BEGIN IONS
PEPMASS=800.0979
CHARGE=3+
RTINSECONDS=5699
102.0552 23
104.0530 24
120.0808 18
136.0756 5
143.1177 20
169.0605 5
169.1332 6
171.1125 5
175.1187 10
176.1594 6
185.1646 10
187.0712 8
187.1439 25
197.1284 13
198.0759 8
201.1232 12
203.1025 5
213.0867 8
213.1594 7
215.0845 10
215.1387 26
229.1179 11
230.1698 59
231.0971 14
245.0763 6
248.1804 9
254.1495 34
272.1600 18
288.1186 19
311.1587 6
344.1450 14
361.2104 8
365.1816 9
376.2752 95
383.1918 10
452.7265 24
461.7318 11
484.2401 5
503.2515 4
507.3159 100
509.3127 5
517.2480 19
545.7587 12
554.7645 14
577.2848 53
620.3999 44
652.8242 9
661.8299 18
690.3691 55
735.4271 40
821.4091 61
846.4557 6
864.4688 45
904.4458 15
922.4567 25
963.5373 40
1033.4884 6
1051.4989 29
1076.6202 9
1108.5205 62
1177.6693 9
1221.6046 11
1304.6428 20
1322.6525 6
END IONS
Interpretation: (tmt)-MTDIMTEGITIVEDIMK(tmt)
Certainty: near certain
Formula: C98[13C]8H182N20[15N]2O33S3 | Mass error: +4.5 ppm | Matched intensity: 84% | Bond coverage: 15 of 16 | Order not shown by the fragments: T2-D3
Annotation:
- 102.0552: imm(E)
- 104.0530: imm(M)
- 143.1177: GI-CO internal
- 169.0605: EG-H2O internal
- 171.1125: GI internal
- 185.1646: IV-CO internal
- 187.0712: EG internal
- 187.1439: IT-CO internal
- 197.1284: IT-H2O internal
- 201.1232: DI-CO internal
- 203.1025: TE-CO internal
- 213.0867: TE-H2O internal
- 213.1594: IV internal
- 215.1387: IT internal
- 229.1179: DI internal
- 230.1698: tag ion
- 231.0971: TE internal
- 245.0763: ED internal
- 254.1495: GIT-H2O internal
- 272.1600: GIT internal
- 288.1186: TEG internal
- 344.1450: VED internal
- 361.2104: b1
- 376.2752: y1
- 507.3159: y2
- 577.2848: b3
- 620.3999: y3
- 690.3691: b4
- 735.4271: y4
- 821.4091: b5
- 846.4557: y5-H2O
- 864.4688: y5
- 904.4458: b6-H2O
- 922.4567: b6
- 963.5373: y6
- 1033.4884: b7-H2O
- 1051.4989: b7
- 1076.6202: y7
- 1108.5205: b8
- 1177.6693: y8
- 1221.6046: b9
- 1304.6428: b10-H2O
- 1322.6525: b10

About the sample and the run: The sample analysed here came from Oreochromis niloticus niloticus. Sample details: fraction: 10. Protein cleavage by trypsin. How were the spectra acquired? On Q Exactive, using HCD.